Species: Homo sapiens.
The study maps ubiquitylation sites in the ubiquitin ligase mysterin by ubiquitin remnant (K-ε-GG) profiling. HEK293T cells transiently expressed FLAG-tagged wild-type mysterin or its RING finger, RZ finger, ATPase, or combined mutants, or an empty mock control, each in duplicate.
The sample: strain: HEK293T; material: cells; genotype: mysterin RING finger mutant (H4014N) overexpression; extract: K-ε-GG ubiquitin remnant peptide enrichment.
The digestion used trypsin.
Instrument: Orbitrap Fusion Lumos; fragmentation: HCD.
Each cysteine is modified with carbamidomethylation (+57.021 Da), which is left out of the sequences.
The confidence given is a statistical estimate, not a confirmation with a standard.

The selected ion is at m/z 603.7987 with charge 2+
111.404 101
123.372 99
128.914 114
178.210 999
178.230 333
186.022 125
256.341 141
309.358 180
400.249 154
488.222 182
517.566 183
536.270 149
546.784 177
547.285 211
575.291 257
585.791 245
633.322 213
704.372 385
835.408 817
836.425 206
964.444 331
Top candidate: K[GG]EMASGVNTR [0.90]
Chemical formula: C47H83N17O18S
Theoretical neutral mass: 1205.5823 Da
Mass error: +0.5 ppm
Share of listed intensity explained: 31%
Cleavages seen: 4 of 9
Source protein: V-type proton ATPase 116 kDa subunit a 1 (ATP6V0A1, Q93050)
Protein's organism: Homo sapiens
Neutral mass: 1205.583 Da
Peak annotations: y6 (633.32) | y7 (704.37) | y8 (835.41) | y9 (964.44)